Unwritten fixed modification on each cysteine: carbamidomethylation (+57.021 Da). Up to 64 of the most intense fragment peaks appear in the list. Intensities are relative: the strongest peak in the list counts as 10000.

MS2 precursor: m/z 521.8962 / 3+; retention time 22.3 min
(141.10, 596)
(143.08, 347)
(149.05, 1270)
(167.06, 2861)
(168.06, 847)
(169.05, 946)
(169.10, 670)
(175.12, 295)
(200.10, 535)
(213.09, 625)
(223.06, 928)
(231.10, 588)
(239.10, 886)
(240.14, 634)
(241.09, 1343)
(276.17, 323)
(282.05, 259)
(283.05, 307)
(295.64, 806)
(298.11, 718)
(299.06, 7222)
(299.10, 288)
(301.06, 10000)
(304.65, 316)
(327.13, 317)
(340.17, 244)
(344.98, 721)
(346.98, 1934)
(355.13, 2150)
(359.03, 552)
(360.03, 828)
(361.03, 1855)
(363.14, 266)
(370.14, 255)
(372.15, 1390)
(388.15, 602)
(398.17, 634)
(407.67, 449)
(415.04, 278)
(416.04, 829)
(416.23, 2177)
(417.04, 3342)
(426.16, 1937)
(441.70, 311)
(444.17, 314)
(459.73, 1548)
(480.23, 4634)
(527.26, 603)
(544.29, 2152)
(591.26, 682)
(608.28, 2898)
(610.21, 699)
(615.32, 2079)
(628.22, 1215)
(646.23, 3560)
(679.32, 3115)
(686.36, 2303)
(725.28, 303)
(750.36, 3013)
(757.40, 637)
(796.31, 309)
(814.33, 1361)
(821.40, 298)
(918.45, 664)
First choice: EEGGASDPAAAQGM(+15.99)TR [0.99]
Modified residues: oxidation on M14 | Formula: C60H98N20O27S | Explained intensity: 49% | Backbone bonds with an ion: 9 of 15 | From protein: Complexin-4 (CPLX4, Q7Z7G2) | Protein positions: 27-42 | Organism: Homo sapiens | Measured neutral mass: 1562.667 Da | Residues whose order the peaks leave open: E1-A5, S6-D7, G13-M14
Peak identities:
| m/z | ion |
|---|---|
| 175.12 | y1 |
| 231.10 | a2 |
| 240.14 | internal PAA |
| 241.09 | b2-H2O |
| 276.17 | y2 |
| 295.64 | y5-H2O^2 |
| 298.11 | b3-H2O |
| 304.65 | y5^2 |
| 340.17 | y6^2 |
| 355.13 | b4-H2O |
| 416.23 | y4-CH4SO |
| 426.16 | b5-H2O |
| 444.17 | b5 |
| 459.73 | y9^2 |
| 480.23 | y4 |
| 544.29 | y5-CH4SO |
| 591.26 | y5-NH3 |
| 608.28 | y5 |
| 615.32 | y6-CH4SO |
| 628.22 | b7-H2O |
| 646.23 | b7 |
| 679.32 | y6 |
| 686.36 | y7-CH4SO |
| 725.28 | b8-H2O |
| 750.36 | y7 |
| 757.40 | y8-CH4SO |
| 796.31 | b9-H2O |
| 814.33 | b9 |
| 821.40 | y8 |
| 918.45 | y9 |

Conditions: Sample from Homo sapiens. Proteins were subjected to digestion with trypsin. Fragmented by HCD.